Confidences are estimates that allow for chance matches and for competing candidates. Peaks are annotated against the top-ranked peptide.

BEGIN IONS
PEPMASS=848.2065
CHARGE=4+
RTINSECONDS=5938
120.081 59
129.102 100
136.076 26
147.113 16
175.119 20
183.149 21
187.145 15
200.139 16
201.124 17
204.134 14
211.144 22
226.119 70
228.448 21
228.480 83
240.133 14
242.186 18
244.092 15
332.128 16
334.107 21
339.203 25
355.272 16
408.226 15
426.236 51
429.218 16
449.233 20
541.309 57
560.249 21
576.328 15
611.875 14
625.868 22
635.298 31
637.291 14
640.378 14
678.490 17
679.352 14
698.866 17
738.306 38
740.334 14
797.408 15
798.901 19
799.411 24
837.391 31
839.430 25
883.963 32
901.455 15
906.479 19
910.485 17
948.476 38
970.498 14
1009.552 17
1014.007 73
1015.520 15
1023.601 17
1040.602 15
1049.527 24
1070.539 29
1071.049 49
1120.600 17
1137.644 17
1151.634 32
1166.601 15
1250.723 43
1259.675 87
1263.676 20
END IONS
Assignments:
- y1+ +K, 147.113
- y2+ +G, 204.134
- y5+ +TGS, 449.233
- y7+ +GE, 635.298
- y8+ +C, 738.306
- y11+ +VIV, 1049.527
- y13+ +PI, 1259.675
- y14++ +H, 698.866
- y16++ +AE, 798.901
- y18++ +AV, 883.963
- y19++ +E, 948.476
- y20++ +M, 1014.007
- y21++ +I, 1070.539
- b2+ +LK, 242.186
- b3+ +L, 355.272
- b6+ +PIL, 678.490
- b9+ +SEE, 1023.601
- b10++ +Q, 576.328
- b11+ +V, 1250.723
- b11++, 625.868
- y1-H2O+, 129.102
- y17-H2O++, 839.430
- int MEA, 332.128
- y21++ iso1, 1071.049
Assignment: LKLPILSEEQVIMEAVAEHPIVIVCGETGSGK (very strong, 99%)
Modified residues: none
Theoretical neutral mass: 3388.7986 Da
Precursor mass error: -0.5 ppm
Matched intensity: 45%
Cleavages seen: 18 of 31
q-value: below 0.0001
Protein match: Probable ATP-dependent RNA helicase DHX37 (DHX37, Q8IY37)
Organism: Homo sapiens
Neutral mass: 3388.797 Da
Order not fixed by the main ion series: L1-K2, P4-L6, S7-E9, A15-V16, A17-E18, P20-I21, V22-V24, G26-E27, T28-S30

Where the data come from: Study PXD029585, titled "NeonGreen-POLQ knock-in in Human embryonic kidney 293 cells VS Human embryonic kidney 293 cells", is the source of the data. Material from Homo sapiens was analysed. Recorded for this sample: strain: HEK-293T; material: nuclear extract; extract: mNeonGreen-Trap immunoprecipitation. Proteins were digested with trypsin. Recorded with HCD fragmentation (instrument: Orbitrap Exploris 480).